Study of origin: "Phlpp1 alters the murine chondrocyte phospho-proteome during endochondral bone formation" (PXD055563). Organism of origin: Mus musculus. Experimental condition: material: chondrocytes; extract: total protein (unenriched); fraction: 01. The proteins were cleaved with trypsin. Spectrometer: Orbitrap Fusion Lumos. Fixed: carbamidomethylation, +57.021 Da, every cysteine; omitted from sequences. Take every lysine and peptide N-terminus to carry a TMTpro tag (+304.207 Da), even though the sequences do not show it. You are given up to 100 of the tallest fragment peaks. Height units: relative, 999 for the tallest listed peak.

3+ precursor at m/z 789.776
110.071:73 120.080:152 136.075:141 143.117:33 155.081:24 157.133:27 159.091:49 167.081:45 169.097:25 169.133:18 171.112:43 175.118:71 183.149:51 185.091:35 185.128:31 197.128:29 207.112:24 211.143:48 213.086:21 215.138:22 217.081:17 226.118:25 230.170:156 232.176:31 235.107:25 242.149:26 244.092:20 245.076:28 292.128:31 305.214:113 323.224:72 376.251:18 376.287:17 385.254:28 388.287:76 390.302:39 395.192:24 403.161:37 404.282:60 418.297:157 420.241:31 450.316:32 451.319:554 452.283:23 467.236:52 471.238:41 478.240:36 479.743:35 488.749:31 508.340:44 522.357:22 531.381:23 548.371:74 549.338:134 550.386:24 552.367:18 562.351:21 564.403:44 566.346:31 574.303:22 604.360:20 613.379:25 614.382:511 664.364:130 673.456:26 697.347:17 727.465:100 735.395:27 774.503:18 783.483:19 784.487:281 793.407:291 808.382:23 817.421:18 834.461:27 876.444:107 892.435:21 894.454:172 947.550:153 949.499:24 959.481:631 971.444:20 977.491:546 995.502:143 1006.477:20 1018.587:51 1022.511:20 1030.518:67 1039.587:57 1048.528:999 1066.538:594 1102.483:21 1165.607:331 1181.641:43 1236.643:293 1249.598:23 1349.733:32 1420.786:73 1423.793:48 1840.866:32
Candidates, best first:
1. LMN(+0.98)ETTAVALAYGIYK (confidence 99%)
Matched intensity: 66% | Precursor neutral mass: 2366.306 Da
Ion assignments:
451.32,y1
614.38,y2
727.47,y3
784.49,y4
947.55,y5
1018.59,y6
418.30,b1
549.34,b2
664.36,b3
793.41,b4
894.45,b5
995.50,b6
1066.54,b7
1165.61,b8
1236.64,b9
1349.73,b10
876.44,b5-H2O
977.49,b6-H2O
1048.53,b7-H2O
390.30,a1
143.12,internal AV-CO
157.13,internal AL-CO
171.11,internal AV
185.13,internal AL
207.11,internal AY-CO
217.08,internal N(+0.98)E-CO
235.11,internal AY
242.15,internal AVA
245.08,internal N(+0.98)E
292.13,internal AYG
136.08,immonium Y
305.21,whole tag